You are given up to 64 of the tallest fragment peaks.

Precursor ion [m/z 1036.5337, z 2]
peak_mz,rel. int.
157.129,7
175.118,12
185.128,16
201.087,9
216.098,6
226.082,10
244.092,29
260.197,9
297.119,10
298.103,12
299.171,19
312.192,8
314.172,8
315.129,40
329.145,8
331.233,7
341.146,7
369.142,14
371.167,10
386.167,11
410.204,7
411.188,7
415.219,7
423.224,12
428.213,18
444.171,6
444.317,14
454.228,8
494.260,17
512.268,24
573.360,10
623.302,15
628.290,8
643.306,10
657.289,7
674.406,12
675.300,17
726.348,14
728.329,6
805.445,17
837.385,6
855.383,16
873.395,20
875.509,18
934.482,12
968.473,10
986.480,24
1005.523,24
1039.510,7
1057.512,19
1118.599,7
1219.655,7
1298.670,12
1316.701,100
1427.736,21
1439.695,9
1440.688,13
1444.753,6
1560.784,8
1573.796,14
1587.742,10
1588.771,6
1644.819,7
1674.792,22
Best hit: LANEAEQPTLAEMTELAIK (0.99)
Modifications: none | Precursor mass error: +1.0 ppm | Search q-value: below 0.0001 | Source protein: alkaline phosphatase (g.29754, A0A1B6FI29) | Protein positions: 57-75
Fragment assignments:
185.128	b2
201.087	int(EA)
216.098	int(NE-28)
226.082	int(NE-18)
244.092	int(NE)
260.197	y2
297.119	int(ANE-18)
299.171	b3
312.192	int(PTL)
314.172	int(LAE)
315.129	int(ANE)
329.145	int(AEQ)
331.233	y3
386.167	int(ANEA)
410.204	b4-18
411.188	b4-17
415.219	int(TLAE)
428.213	b4
444.171	int(NEAE)
444.317	y4
494.260	y9-18(2+)
512.268	int(PTLAE)
573.360	y5
628.290	b6
643.306	int(PTLAEM)
674.406	y6
805.445	y7
934.482	y8
1005.523	y9
1118.599	y10
1219.655	y11
1316.701	y12
1427.736	y13-17
1444.753	y13
1573.796	y14
1644.819	y15

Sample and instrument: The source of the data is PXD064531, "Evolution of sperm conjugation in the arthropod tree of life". Sample conditions: organism: Cuerna striata; material: spermatostyles (pooled from several males); extract: SDS-PAGE gel slice, in-gel tryptic digest; fraction: gel slice 3. The protease here was trypsin. The instrument in this experiment was Orbitrap Fusion Lumos.